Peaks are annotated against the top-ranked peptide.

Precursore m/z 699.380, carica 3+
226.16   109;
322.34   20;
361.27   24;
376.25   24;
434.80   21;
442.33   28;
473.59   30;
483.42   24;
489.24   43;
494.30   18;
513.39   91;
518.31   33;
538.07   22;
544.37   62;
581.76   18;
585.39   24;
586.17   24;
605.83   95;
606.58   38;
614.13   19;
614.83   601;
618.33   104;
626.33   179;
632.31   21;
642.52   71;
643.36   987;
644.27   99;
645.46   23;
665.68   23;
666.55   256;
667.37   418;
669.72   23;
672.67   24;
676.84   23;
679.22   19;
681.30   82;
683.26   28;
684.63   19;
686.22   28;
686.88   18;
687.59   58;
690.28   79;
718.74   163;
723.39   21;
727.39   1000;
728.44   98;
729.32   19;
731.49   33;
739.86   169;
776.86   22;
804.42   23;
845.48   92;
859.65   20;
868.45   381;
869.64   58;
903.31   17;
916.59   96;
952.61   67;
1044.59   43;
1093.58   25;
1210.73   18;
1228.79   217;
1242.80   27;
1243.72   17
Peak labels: y3 = 361.27, y4 = 489.24, b4 = 544.37, y11-18^2+ = 605.83, y11^2+ = 614.83, y5 = 618.33, b11^2+ = 626.33, b5 = 643.36, b5 13C = 644.27, y13-18^2+ or y13-17^2+ = 718.74, y13^2+ = 727.39, y6 = 731.49, b13^2+ = 739.86, y14^2+ = 776.86, y7 = 845.48, b15-18^2+ = 859.65, b7 or b15^2+ = 868.45, y8 = 916.59, b17-18^2+ = 952.61, y9 = 1044.59, y11 = 1228.79
Putative IDs: {"[TMT6plex]-ATAAVPQPSQANIEQSVR": "99%"}
Mods: a TMT 6/10/11-plex tag on the N-terminus
Chemical formula: C86[13C]4H151N26[15N]O30
Share of listed intensity explained: 68%
Backbone bonds with an ion: 10 of 17
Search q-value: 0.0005
Protein match: ABC transporter F family member 3 (PAPYR_3759, A0ABQ8UMK5)
Position in protein: 11-28
Taxon: Paratrimastix pyriformis
Precursor neutral mass: 2095.118 Da
Termini: one end was not made by the enzyme
Order taken from the database: A1-A4, P6-Q7, P8-S9, S16-R18

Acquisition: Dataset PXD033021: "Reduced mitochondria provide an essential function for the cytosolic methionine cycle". Organism of origin: Paratrimastix pyriformis. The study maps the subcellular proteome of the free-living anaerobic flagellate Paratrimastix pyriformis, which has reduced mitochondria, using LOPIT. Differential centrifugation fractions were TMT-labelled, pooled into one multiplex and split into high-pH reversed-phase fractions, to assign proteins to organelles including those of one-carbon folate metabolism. Conditions of this sample: material: cells; tmt channels: differential centrifugation subcellular fractions (LOPIT). Digestion protease: trypsin. The fragmentation method was CID, and the measurements were made on Orbitrap Fusion. Fragments were measured at unit resolution, so match them within 0.5 m/z.